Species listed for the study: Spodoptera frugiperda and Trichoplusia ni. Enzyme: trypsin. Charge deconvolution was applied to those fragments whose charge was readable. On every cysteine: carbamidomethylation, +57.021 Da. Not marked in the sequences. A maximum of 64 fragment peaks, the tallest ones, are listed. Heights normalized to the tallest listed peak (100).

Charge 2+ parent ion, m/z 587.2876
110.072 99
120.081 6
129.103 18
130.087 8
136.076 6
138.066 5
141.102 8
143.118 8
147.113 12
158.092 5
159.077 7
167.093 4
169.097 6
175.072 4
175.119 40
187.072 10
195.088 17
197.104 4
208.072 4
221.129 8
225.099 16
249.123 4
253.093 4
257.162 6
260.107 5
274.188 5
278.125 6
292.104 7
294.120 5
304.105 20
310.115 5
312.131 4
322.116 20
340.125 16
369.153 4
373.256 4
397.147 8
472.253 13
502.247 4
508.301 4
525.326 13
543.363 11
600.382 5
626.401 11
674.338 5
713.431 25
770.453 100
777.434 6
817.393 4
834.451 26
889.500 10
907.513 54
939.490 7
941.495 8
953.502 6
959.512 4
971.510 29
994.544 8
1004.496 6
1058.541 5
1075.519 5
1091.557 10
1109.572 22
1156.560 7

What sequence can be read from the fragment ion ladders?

Since the precursor at m/z 587.2876 has charge 2+, its neutral mass is 1172.561 Da.

y ions in order from the C-terminus, measured from water plus a proton (19.018):
y1 175.119: +156.101 = R
y2 274.188: +99.069 = V
y3 373.256: +99.068 = V
y5 543.363: +170.107 = a gap that could be A + V, or G + L/I
y7 777.434: +234.071 = a gap that could be M(+15.99) + S
y8 834.451: +57.017 = G
y9 971.510: +137.059 = H
y10 1058.541: +87.031 = S
Gap between the last y ion and the whole peptide (MH+): 115.03 = D

For the b series, read from the N-terminus and start from a proton (1.007):
b 340.125: +339.118 = an unresolved gap
b 397.147: +57.022 = G

That gives DSHG[234.071 Da][170.107 Da]VVR; these steps do not settle the rest.

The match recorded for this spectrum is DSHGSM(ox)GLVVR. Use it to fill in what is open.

SM(ox) accounts for the 234.071 gap (calc. 234.067).
GL accounts for the 170.107 gap (calc. 170.106).
The whole peptide comes to 1172.561 Da, against 1172.561 measured.

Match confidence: 99%
Matched peaks: 175.119 [y1] | 274.188 [y2] | 373.256 [y3] | 543.363 [y5] | 777.434 [y7] | 834.451 [y8] | 971.510 [y9] | 1058.541 [y10] | 340.125 [b3] | 397.147 [b4] | 158.092 [y1-NH3] | 257.162 [y2-NH3] | 626.401 [y6-CH4SO] | 713.431 [y7-CH4SO] | 770.453 [y8-CH4SO] | 907.513 [y9-CH4SO] | 953.502 [y9-H2O] | 994.544 [y10-CH4SO] | 322.116 [b3-H2O] | 175.072 [a2] | 312.131 [a3] | 369.153 [a4] | 110.072 [immonium H]